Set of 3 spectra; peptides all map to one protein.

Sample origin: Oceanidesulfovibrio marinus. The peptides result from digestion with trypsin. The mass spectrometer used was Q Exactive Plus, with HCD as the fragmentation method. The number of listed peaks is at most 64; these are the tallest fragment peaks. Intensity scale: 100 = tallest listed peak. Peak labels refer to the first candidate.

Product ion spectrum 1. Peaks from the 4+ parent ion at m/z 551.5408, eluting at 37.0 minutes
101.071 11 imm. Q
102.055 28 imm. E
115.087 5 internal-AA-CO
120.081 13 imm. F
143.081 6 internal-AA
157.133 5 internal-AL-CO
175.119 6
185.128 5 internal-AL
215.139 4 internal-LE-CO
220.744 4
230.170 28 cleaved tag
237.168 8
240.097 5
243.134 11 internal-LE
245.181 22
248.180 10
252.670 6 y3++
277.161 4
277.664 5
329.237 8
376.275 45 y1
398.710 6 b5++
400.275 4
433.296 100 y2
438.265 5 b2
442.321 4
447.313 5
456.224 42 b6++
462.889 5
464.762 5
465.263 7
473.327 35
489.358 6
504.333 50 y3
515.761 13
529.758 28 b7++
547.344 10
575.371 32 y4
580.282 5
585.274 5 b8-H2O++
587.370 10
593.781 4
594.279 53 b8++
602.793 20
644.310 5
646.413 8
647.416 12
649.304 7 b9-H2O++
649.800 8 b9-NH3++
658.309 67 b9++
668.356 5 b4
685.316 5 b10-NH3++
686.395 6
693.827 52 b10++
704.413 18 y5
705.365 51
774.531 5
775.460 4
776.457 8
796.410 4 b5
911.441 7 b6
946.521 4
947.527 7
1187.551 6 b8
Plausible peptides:
#1 (tmt)-AHTEQDFEQALEAAGK(tmt), probability 99%

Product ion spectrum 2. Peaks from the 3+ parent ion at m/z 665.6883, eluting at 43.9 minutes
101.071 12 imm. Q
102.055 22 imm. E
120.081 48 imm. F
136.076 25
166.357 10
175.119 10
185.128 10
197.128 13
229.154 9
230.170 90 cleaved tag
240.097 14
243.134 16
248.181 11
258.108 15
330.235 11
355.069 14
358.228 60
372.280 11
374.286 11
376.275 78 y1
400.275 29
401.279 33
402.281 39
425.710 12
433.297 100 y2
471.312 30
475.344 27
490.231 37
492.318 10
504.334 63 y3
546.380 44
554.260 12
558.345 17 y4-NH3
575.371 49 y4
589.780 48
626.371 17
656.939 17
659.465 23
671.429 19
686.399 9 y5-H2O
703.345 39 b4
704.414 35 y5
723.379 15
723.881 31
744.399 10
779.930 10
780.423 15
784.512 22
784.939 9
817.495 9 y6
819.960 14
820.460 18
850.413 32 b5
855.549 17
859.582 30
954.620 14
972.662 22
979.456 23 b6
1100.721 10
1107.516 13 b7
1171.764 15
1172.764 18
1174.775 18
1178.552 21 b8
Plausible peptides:
#1 (tmt)-TEQDFEQALEAAGK(tmt), probability 99%

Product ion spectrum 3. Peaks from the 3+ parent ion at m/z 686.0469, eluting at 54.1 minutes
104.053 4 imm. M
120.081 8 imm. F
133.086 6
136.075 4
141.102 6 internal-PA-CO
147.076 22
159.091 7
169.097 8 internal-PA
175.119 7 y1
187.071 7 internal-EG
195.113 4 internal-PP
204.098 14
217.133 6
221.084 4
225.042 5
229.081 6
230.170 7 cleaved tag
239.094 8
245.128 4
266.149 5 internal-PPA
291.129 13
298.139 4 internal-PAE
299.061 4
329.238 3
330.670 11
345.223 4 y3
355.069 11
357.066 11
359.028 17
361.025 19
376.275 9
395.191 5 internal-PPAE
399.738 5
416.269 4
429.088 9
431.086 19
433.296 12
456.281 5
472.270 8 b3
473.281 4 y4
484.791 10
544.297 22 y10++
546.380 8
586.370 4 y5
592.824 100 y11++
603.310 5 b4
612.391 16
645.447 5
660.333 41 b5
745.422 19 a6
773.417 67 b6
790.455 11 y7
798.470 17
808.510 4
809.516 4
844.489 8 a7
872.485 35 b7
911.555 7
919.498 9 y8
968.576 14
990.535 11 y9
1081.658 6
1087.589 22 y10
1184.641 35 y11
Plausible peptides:
#1 (tmt)-AGNMGLVPPAEGFLQGLR, probability 99%

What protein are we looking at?
Glutamate-1-semialdehyde 2,1-aminomutase (hemL, A0A6P1ZE28).

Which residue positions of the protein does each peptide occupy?
AGNMGLVPPAEGFLQGLR (207-224), AHTEQDFEQALEAAGK (404-419), TEQDFEQALEAAGK (406-419).

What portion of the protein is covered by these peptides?
Together they cover 34 out of 422 residues (8%).